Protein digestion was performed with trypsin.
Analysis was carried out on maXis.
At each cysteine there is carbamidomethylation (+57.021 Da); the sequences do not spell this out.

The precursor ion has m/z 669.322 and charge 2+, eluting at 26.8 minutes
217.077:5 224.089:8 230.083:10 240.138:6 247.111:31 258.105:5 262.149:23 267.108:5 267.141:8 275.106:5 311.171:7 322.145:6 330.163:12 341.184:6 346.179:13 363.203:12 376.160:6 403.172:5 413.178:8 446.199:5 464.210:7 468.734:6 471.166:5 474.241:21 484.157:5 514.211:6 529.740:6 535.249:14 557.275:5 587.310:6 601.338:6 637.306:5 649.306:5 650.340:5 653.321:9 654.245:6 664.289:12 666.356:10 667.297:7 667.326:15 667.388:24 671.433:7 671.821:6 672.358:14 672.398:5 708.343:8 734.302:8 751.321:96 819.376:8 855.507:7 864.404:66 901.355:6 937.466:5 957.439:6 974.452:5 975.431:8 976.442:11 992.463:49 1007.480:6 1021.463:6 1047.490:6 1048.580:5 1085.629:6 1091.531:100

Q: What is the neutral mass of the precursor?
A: 1336.629 Da; that is (m/z − 1.00728) times 2.

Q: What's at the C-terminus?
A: Arginine, R.

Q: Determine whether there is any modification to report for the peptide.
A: Yes, it has oxidation on M2.

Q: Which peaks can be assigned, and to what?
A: {"1091.531": "y10", "751.321": "y7", "864.404": "y8", "992.463": "y9", "247.111": "b2", "262.149": "y2", "474.241": "b4", "535.249": "y5", "346.179": "b3", "330.163": "internal ISE", "664.289": "y6", "975.431": "y9-NH3", "464.210": "y4", "376.160": "y7++", "974.452": "y9-H2O", "446.199": "y4-H2O"}

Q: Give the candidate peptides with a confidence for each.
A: VM(ox)VQISEASDSR
Assignment confidence: almost certain

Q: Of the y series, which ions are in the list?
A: y2, y4, y5, y6, y7, y8, y9 and y10.

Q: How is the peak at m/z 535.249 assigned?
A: The ion observed at m/z 535.249 is y5. It represents the last 5 residues (ASDSR), charge 1+.

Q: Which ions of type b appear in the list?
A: b2, b3 and b4.

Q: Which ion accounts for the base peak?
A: Peak at m/z 1091.531, assigned y10: the last 10 residues (VQISEASDSR), charge 1+.